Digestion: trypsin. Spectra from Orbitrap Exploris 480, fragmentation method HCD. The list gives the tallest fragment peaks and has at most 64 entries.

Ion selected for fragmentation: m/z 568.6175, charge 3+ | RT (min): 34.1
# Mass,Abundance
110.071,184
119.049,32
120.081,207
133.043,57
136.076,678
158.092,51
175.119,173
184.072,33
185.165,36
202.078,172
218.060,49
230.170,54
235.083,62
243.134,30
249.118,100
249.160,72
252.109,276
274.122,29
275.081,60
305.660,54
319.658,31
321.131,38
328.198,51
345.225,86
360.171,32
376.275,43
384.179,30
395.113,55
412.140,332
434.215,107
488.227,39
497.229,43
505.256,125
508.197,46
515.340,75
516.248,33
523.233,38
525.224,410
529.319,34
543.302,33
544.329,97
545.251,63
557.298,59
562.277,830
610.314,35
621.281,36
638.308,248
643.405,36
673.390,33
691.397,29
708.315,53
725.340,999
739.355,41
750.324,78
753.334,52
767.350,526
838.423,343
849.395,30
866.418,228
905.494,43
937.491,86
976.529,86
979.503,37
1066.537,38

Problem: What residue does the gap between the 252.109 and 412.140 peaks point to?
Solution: A gap of 160.031 fits cysteine (C) with carbamidomethylation, residue mass 160.031.

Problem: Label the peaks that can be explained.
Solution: 175.12 -> y1 +R, 345.23 -> y3 +GL, 505.26 -> y4 +C[+57.0215], 562.28 -> y5 +G, 725.34 -> y6 +Y, 838.42 -> y7 +L, 937.49 -> y8 +V, 1066.54 -> y9 +E, 252.11 -> b2 +NH, 412.14 -> b3 +C[+57.0215], 525.22 -> b4 +I, 638.31 -> b5 +I, 319.66 -> b5^2, 767.35 -> b6 +E, 384.18 -> b6^2, 866.42 -> b7 +V, 979.50 -> b8 +L, 158.09 -> y1-17, 328.20 -> y3-17, 488.23 -> y4-17, 545.25 -> y5-17, 708.32 -> y6-17, 235.08 -> b2-17, 395.11 -> b3-17, 508.20 -> b4-17, 621.28 -> b5-17, 750.32 -> b6-17, 849.40 -> b7-17, 497.23 -> a4, 610.31 -> a5, 739.36 -> a6, 218.06 -> int GC[+57.0215], 243.13 -> int IE, 274.12 -> int C[+57.0215]I, 275.08 -> int GC[+57.0215]G, 516.25 -> int C[+57.0215]IIE, 110.07 -> imm(H), 133.04 -> imm(C(cam)), 136.08 -> imm(Y)

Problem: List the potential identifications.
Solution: NHC[+57.0215]IIEVLYGC[+57.0215]GLR (secure)

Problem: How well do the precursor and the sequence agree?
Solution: Referenced to the computed m/z of 568.6167, the error is +1.4 ppm.

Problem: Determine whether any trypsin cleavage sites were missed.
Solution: Zero missed sites.